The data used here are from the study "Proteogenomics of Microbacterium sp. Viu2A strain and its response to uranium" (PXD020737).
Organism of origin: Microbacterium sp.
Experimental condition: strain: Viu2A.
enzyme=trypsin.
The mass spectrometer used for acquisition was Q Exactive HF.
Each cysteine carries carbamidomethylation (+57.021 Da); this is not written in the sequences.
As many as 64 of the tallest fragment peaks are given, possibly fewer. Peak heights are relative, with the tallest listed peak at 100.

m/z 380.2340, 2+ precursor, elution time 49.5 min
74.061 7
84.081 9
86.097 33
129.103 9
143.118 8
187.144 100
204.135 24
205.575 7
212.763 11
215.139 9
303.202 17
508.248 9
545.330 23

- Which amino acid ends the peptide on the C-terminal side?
  Lysine (K)

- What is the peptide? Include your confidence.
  {"TLLEVGK": "95%"}

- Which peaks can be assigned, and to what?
  204.135 (y2); 303.202 (y3); 545.330 (y5); 215.139 (b2); 129.103 (y1-18); 74.061 (a1); 187.144 (a2); 84.081 (immonium K-17); 86.097 (immonium L/I)

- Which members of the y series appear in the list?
  y2, y3 and y5.

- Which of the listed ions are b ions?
  b2.

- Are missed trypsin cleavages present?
  Missed sites: 0.